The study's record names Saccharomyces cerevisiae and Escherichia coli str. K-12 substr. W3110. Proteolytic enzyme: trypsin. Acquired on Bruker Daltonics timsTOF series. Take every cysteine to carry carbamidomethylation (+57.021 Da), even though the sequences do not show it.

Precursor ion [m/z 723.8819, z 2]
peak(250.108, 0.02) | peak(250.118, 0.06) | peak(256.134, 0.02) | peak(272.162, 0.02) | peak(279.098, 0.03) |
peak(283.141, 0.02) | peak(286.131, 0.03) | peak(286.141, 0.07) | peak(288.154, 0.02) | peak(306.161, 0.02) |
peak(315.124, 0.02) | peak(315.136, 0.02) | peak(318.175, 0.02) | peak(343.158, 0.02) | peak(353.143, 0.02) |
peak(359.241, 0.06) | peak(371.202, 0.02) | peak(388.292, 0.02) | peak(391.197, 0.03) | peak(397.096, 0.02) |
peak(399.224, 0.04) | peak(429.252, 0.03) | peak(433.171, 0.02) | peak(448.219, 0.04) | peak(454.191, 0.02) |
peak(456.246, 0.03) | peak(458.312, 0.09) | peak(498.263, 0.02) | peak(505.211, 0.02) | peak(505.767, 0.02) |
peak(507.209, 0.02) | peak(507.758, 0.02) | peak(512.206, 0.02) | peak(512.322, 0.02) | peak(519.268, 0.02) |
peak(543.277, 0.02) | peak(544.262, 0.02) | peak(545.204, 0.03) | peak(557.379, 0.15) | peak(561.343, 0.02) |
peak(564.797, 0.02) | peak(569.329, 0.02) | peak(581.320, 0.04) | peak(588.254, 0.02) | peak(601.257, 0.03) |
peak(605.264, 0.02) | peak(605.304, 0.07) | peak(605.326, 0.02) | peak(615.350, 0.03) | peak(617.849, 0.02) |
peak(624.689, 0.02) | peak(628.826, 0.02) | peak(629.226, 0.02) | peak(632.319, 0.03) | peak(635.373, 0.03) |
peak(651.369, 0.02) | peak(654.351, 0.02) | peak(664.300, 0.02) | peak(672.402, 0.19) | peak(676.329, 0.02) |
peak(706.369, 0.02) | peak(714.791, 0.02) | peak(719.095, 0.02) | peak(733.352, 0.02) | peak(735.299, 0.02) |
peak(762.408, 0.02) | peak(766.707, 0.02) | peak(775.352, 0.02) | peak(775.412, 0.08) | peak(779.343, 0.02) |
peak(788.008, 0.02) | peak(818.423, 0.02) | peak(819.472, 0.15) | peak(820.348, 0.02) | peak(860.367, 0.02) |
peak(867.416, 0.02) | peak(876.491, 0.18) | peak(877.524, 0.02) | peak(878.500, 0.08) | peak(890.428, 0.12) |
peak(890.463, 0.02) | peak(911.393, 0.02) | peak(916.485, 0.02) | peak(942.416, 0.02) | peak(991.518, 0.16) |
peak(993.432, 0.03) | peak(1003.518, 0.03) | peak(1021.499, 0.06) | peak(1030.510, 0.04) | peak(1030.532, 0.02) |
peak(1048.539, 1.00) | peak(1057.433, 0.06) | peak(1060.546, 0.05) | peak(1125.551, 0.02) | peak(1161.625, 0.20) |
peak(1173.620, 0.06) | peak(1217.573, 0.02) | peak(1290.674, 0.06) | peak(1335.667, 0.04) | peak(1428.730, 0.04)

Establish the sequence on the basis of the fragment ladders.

At charge 2+, a precursor m/z of 723.8819 gives a neutral mass of 1445.749 Da.

y series, reading in from the C-terminus, initial value water plus a proton (19.018):
y 359.241: +340.223 = a stretch of undetermined residues
y 458.312: +99.071 = V
y 557.379: +99.067 = V
y 672.402: +115.023 = D
y 819.472: +147.070 = F
y 876.491: +57.019 = G
y 991.518: +115.027 = D
y 1048.539: +57.021 = G
y 1161.625: +113.086 = L/I
y 1290.674: +129.049 = E
From the final y ion to the whole peptide (MH+): 156.08 = possibly R, or G + V

b ladder, starting at 1.007 for a proton, read from the N-terminus:
b 286.141: +285.134 = possibly E + R, or V + W
b 399.224: +113.083 = L/I
b 456.246: +57.022 = G
b 775.352: +319.106 = a stretch of undetermined residues

Result: [156.08 Da]ELGDGFDVV[340.223 Da], incomplete where a mass is shown. Each L may be isoleucine.

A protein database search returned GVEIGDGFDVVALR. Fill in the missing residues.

GV weighs 156.090, for the gap of 156.08.
ALR weighs 340.222, for the gap of 340.223.
Its calculated mass is 1445.751 Da, and the precursor gives 1445.749.

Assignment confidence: 0.99
Ions assigned:
* 286.141 = b_3
* 359.241 = y_3
* 399.224 = b_4
* 456.246 = b_5
* 458.312 = y_4
* 557.379 = y_5
* 581.320 = y_11^2
* 672.402 = y_6
* 775.352 = b_8
* 819.472 = y_7
* 876.491 = y_8
* 991.518 = y_9
* 1030.532 = y_10-H2O
* 1048.539 = y_10
* 1161.625 = y_11
* 1290.674 = y_12